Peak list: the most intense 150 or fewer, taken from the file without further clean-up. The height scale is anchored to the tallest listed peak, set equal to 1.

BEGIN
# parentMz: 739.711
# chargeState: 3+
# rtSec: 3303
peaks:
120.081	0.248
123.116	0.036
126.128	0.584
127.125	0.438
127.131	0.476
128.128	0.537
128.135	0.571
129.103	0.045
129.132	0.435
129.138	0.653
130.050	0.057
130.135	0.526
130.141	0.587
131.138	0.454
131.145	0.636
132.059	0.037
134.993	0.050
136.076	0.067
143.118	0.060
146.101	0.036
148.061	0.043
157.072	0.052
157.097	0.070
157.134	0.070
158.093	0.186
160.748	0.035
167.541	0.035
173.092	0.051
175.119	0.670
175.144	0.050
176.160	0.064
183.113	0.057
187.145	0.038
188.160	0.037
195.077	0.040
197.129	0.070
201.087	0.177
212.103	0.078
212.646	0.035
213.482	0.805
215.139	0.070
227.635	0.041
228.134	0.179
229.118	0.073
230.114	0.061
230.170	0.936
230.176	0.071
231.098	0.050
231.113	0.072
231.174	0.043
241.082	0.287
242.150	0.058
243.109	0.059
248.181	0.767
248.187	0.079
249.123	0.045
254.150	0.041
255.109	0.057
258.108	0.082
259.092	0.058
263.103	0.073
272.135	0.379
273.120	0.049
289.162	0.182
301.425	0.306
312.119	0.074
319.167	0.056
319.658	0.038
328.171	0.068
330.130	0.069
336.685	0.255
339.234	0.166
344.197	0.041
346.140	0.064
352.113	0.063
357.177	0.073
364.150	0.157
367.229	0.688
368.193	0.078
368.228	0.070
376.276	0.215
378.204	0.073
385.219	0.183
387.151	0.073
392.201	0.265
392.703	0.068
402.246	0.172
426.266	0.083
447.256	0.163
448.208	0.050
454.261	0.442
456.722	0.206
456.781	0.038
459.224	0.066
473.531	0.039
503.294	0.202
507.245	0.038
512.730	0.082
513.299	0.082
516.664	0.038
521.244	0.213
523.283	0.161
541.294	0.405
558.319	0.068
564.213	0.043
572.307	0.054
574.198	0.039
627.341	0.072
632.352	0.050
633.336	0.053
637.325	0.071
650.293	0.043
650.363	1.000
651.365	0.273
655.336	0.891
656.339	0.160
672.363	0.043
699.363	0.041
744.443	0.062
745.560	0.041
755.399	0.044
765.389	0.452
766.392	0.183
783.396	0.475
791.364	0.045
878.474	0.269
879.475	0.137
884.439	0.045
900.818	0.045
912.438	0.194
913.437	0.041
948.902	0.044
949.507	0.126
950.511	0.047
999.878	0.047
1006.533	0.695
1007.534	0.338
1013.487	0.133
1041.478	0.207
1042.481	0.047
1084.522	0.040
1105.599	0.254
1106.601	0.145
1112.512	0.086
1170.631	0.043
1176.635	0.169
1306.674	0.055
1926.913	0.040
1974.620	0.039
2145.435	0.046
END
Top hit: (tmt)-HSSNQEEAVGALDFTLNR
Match confidence: firm
Modified residues: a TMT 6/10/11-plex tag on the N-terminus
Theoretical neutral mass: 2216.1025 Da
Intensity explained: 81%
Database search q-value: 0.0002
Protein: Protein transport protein Sec16A (Sec16a, E9QAT4)
Residues: 1001-1018
Species: Mus musculus
Neutral mass: 2216.111 Da
Order not fixed by the main ion series: none
Peak identities:
mz,ion
175.119,y1
289.162,y2
402.246,y3
503.294,y4
650.363,y5
765.389,y6
878.474,y7
949.507,y8
1006.533,y9
1105.599,y10
1176.635,y11
367.229,b1
454.261,b2
227.635,b2++
541.294,b3
655.336,b4
328.171,b4++
783.396,b5
392.201,b5++
912.438,b6
456.722,b6++
1041.478,b7
521.244,b7++
1112.512,b8
158.093,y1-NH3
272.135,y2-NH3
385.219,y3-NH3
632.352,y5-H2O
633.336,y5-NH3
523.283,b3-H2O
637.325,b4-H2O
319.167,b4-H2O++
319.658,b4-NH3++
448.208,b6-NH3++
512.730,b7-NH3++
1013.487,b17-NH3++
339.234,a1
426.266,a2
513.299,a3
627.341,a4
755.399,a5
884.439,a6
1084.522,a8
129.103,internal VG-CO
157.097,internal VG
173.092,internal EA-CO
187.145,internal TL-CO
197.129,internal TL-H2O
201.087,internal EA
215.139,internal TL
228.134,internal LN
229.118,internal LD
230.114,internal QE-CO
231.098,internal EE-CO
231.113,internal FT-H2O
241.082,internal EE-H2O
242.150,internal GAL
243.109,internal NQ
249.123,internal FT
258.108,internal QE
259.092,internal EE
263.103,internal DF
312.119,internal EEA-H2O
330.130,internal EEA
346.140,internal DFT-H2O
357.177,internal EAVG
364.150,internal DFT
387.151,internal QEE
120.081,F immonium
230.170,cleaved tag
126.128,reporter
127.125,reporter
127.131,reporter
128.128,reporter
128.135,reporter
129.132,reporter
129.138,reporter
130.135,reporter
130.141,reporter
131.138,reporter
131.145,reporter
368.228,b1 isotope
392.703,b5++ isotope
651.365,y5 isotope
656.339,b4 isotope
766.392,y6 isotope
879.475,y7 isotope
913.437,b6 isotope
950.511,y8 isotope
1007.534,y9 isotope
1042.481,b7 isotope
1106.601,y10 isotope

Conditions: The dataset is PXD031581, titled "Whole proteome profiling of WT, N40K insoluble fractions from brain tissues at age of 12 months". Origin (species): Mus musculus. Conditions of this sample: run type: fraction series; material: hippocampus; time: 12 months of age; extract: RIPA-insoluble fraction (8 M urea, 2% SDS); tmt mix: wild type and N40K transgenic; fraction: 33. Peptides were produced with trypsin as the protease. Fragment spectra were generated by HCD and measured on Q Exactive HF.